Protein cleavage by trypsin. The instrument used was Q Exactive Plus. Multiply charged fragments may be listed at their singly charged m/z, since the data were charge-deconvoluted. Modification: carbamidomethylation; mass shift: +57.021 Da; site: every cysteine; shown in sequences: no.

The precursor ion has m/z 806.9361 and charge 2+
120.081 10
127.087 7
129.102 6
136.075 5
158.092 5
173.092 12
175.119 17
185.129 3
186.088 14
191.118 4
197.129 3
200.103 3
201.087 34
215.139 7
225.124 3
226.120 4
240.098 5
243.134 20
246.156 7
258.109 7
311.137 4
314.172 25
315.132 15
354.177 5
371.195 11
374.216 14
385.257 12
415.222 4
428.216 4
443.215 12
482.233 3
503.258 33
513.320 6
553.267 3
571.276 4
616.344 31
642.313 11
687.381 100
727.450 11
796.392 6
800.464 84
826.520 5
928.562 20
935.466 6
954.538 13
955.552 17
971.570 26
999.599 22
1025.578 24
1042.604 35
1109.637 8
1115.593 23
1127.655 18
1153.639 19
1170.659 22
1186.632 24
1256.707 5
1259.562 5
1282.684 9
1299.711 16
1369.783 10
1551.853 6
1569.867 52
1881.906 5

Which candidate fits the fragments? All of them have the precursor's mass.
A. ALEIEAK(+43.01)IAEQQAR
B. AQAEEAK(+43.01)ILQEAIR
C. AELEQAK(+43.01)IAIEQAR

It's C: AELEQAK(+43.01)IAIEQAR. Count of matched b and y ions: 7 for A, 3 for B and 16 for C.

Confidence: high
Identified fragments:
158.09,y1-17
173.09,a2
175.12,y1
185.13,internal-IA
200.10,internal-QA
201.09,b2
215.14,internal-EL-28
225.12,internal-EL-18
240.10,internal-EQ-18
243.13,internal-EL
246.16,y2
258.11,internal-EQ
314.17,b3
371.20,internal-LEQ
374.22,y3
415.22,a4
443.22,b4
503.26,y4
553.27,b5-18
571.28,b5
616.34,y5
642.31,b6
687.38,y6
796.39,b7-17
800.46,y7
954.54,y8-17
971.57,y8
1025.58,y9-17
1042.60,y9
1153.64,y10-17
1170.66,y10
1282.68,y11-17
1299.71,y11